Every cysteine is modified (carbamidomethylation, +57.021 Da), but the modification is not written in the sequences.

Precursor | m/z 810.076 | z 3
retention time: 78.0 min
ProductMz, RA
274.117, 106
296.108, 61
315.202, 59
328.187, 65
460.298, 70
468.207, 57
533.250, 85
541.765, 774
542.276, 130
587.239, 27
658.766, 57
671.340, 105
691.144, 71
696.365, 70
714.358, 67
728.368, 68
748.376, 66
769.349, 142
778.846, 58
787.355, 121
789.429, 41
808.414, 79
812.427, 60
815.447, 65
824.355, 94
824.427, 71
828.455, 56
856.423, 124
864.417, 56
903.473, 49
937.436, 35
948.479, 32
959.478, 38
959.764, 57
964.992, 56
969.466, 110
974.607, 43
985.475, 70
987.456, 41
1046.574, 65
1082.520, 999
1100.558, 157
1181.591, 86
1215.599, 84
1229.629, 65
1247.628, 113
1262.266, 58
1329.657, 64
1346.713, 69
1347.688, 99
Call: WSPTDSILSLFVPEQGGGNQPAK
P(correct): 0.99
Monoisotopic mass: 2427.2070 Da; Bonds covered: 11 of 22; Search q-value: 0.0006; Specificity: one end was not made by the enzyme; Residues the ladder does not order: W1-S2, P3-D5, S6-I7, L8-L10, G17-Q20, P21-K23
Ions assigned:
1082.52: y11
541.77: y11²⁺
1100.56: b10
769.35: b7-H2O
856.42: y9
787.36: b7
1247.63: b11
969.47: b9-H2O
274.12: b2
671.34: y7
1181.59: y12
533.25: y11-NH3²⁺
985.48: y10
1346.71: b12
728.37: y8
1229.63: b11-H2O
812.43: y16-H2O²⁺
315.20: y3
587.24: b5

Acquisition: The sample comes from Arabidopsis thaliana. Conditions of this sample: extract: IgG bead affinity purification, in-gel tryptic digest. The peptides come from proteins digested with trypsin. The data come from maXis.